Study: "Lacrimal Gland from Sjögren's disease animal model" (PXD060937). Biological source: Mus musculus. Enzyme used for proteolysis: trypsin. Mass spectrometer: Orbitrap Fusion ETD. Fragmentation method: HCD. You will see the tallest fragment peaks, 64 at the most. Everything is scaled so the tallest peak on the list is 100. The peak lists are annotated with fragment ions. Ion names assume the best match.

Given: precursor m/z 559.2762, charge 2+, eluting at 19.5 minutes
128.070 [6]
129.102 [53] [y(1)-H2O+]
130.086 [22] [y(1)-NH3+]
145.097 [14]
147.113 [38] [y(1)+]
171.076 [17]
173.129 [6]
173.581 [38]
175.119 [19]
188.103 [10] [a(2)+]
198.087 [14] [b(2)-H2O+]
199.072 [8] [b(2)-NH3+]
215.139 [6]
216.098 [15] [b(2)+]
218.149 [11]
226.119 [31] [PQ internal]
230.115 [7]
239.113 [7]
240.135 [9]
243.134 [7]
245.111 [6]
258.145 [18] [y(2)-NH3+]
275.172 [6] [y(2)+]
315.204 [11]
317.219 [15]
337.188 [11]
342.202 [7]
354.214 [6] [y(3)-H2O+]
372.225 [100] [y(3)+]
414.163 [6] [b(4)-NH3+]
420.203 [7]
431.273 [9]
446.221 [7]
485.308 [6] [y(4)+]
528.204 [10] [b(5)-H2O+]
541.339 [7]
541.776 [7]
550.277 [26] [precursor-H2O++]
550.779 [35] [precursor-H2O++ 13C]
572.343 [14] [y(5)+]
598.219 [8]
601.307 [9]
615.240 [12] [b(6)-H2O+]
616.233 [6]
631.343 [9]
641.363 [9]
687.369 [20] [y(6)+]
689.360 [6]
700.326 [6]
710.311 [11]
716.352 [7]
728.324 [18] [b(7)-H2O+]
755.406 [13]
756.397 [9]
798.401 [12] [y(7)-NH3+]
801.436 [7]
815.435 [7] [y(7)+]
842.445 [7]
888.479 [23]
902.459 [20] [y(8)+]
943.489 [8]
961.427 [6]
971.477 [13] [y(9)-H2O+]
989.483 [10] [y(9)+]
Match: QSSQDSLPQK
Confidence: secure
Modified residues: none | Calculated monoisotopic mass: 1116.5411 Da | Error: -2.9 ppm | Backbone bonds with an ion: 9 of 9 | Organism: Mus musculus | Precursor neutral mass: 1116.538 Da